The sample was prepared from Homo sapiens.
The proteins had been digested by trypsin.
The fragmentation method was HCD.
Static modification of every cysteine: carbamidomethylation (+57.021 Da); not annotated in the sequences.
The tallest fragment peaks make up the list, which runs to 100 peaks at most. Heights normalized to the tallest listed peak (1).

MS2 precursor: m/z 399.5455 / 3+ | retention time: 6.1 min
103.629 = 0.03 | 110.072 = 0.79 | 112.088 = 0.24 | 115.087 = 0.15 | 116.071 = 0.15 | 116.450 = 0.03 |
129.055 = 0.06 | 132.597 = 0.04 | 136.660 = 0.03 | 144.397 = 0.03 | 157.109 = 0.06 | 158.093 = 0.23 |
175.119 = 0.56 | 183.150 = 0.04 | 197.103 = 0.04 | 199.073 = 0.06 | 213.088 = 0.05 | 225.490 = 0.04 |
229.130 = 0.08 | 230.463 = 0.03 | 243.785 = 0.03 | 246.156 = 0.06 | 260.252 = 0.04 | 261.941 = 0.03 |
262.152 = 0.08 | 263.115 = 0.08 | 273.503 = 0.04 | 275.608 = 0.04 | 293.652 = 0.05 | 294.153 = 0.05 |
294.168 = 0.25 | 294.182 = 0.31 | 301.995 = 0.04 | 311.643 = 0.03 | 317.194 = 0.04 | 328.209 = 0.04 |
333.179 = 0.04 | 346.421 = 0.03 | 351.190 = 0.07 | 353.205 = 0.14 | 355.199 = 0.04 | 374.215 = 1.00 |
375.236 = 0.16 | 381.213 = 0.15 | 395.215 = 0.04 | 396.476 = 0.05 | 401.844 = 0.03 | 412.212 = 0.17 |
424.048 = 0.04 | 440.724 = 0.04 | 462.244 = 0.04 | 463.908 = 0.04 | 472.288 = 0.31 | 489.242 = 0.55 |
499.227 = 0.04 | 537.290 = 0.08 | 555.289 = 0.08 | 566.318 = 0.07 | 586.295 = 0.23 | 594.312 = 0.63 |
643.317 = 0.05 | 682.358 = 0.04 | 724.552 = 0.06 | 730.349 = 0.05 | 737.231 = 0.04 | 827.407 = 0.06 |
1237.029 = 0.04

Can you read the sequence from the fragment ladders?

Neutral precursor mass: 1195.615 Da, from m/z 399.5455 at charge 3+.

y series, read from the C-terminus, beginning at water plus a proton (19.018):
y1 175.119: +156.101 = R
y2 246.156: +71.037 = A
y3 317.194: +71.038 = A
y4 374.215: +57.021 = G
y5 489.242: +115.027 = D
y6 586.295: +97.053 = P
y7 643.317: +57.022 = G
y8 730.349: +87.032 = S
y9 827.407: +97.058 = P
From the last y ion to the whole peptide (MH+): 369.21 = a gap, not read here

Putting the steps together: <369.21>PSGPDGAAR. This is not a full sequence.

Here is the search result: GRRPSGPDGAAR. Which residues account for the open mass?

- GRR: calculated 369.224, observed 369.21
The whole peptide comes to 1195.617 Da, against 1195.615 measured.

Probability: 0.90
Peak annotations: 112.09 immonium R-NH3 | 157.11 y1-H2O | 158.09 y1-NH3 | 175.12 y1 | 197.10 b2-NH3 | 213.09 int. PD | 229.13 y2-NH3 | 246.16 y2 | 293.65 y6++ | 317.19 y3 | 353.21 b3-NH3 | 374.22 y4 | 412.21 b8++ | 440.72 b9++ | 489.24 y5 | 537.29 b5-NH3 | 586.30 y6 | 594.31 b6-NH3 | 643.32 y7 | 730.35 y8 | 827.41 y9